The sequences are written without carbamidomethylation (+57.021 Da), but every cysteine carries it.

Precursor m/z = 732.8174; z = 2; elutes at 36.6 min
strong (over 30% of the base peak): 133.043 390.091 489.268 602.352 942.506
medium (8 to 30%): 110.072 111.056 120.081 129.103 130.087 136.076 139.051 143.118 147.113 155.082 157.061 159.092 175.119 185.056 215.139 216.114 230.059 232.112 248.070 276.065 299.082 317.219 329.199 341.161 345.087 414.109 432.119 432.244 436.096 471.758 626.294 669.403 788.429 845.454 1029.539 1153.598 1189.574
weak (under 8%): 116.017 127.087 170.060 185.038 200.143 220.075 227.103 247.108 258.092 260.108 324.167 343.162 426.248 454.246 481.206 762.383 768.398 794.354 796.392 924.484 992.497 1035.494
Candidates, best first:
  CS(fo)CSPGWIGDGIK (45%)
  (fo)-CSCSPGWIGDGIK (40%)
Peak labels under the best match: y1 at 147.11; y3 at 317.22; y4 at 432.24; y5 at 489.27; y6 at 602.35; y7 at 788.43; y8 at 845.45; y9 at 942.51; y9++ at 471.76; y10 at 1029.54; y11 at 1189.57; b2 at 276.07; b3 at 436.10; y1-H2O at 129.10; y1-NH3 at 130.09; a1 at 133.04; a2 at 248.07; int(PG-CO) at 127.09; int(PG) at 155.08; int(PGW) at 341.16; int(IGDG) at 343.16; int(PGWI) at 454.25; int(PGWIGD) at 626.29; W immonium at 159.09

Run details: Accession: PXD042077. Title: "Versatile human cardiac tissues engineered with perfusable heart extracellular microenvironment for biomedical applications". Source organism: Sus scrofa domesticus. Cleaved with trypsin. Spectra were acquired by HCD fragmentation; the instrument was Q Exactive HF.